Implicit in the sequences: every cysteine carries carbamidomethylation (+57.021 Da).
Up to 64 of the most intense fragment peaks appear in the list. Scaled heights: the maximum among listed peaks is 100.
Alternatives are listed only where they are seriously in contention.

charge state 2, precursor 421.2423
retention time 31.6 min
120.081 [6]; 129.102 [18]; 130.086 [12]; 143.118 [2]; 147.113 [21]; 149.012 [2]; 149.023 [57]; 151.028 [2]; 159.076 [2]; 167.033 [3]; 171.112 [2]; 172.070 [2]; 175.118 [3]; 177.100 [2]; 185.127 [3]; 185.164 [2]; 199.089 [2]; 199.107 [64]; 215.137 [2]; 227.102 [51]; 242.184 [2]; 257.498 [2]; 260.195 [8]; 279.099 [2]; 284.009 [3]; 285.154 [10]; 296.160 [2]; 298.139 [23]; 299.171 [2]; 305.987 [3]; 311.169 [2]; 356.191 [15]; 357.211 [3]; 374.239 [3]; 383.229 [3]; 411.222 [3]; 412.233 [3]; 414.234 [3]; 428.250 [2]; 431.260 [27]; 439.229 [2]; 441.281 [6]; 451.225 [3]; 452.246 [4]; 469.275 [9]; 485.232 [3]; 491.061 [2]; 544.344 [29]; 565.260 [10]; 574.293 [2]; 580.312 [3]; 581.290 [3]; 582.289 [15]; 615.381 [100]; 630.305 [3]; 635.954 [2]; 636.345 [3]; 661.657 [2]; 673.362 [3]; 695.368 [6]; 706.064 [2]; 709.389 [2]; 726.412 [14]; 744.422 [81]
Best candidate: PEALGNIK (confident)
Modified residues: none | Theoretical neutral mass: 840.4705 Da | Matched intensity: 78% | Bonds covered: 7 of 7 | Species: Homo sapiens | Precursor neutral mass: 840.470 Da
Peak identities: 129.102 y1-H2O; 130.086 y1-NH3; 143.118 internal LG-CO; 147.113 y1; 171.112 internal LG; 172.070 internal GN; 185.127 internal AL; 199.107 a2; 227.102 b2; 242.184 y2-H2O; 260.195 y2; 285.154 internal LGN; 298.139 b3; 356.191 internal ALGN; 357.211 y3-NH3; 374.239 y3; 383.229 a4; 411.222 b4; 412.233 precursor-H2O^2; 414.234 y4-NH3; 431.260 y4; 544.344 y5; 565.260 b6-NH3; 582.289 b6; 615.381 y6; 695.368 b7; 726.412 y7-H2O; 744.422 y7

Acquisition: In terms of species, the sample is from Homo sapiens. The technique used to fragment the peptides was HCD.